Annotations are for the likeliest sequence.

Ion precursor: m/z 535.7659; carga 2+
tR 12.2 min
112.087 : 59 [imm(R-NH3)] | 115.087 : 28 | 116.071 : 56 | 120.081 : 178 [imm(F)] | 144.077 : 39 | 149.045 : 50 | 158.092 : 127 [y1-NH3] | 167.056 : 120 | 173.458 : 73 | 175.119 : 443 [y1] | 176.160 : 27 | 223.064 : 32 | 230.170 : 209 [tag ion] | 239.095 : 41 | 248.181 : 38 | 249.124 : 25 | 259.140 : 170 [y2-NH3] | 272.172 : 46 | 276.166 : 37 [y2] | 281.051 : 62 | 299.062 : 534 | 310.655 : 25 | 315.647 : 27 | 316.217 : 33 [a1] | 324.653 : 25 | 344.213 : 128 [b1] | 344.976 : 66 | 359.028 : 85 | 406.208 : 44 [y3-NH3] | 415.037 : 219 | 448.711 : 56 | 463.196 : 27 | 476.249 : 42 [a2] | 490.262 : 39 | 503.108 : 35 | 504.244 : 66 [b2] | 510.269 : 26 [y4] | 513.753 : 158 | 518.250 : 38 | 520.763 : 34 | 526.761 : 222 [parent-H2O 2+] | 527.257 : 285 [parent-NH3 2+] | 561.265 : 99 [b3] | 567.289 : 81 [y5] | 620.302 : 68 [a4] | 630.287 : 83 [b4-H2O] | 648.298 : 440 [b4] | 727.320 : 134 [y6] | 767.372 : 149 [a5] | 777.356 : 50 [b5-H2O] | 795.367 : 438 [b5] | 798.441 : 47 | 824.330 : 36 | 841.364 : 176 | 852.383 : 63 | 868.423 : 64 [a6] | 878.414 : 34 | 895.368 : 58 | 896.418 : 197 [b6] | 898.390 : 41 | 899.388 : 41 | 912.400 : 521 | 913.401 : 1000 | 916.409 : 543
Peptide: [TMT6plex]-NC[Carbamidomethyl]GSFTR
Confidence: 99%
Formula: C41[13C]4H72N13[15N]O14S
Error: -0.5 ppm
Share of listed intensity explained: 46%
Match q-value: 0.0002
Protein's organism: Homo sapiens
Order not shown by the fragments: none

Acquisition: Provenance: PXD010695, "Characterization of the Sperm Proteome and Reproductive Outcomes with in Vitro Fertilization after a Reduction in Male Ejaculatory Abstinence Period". Source organism: Homo sapiens. Sample details: material: sperm from semen; clinical group: normal. Cleavage enzyme: trypsin. Mass spectrometer: Orbitrap Fusion. Fragmentation method: HCD.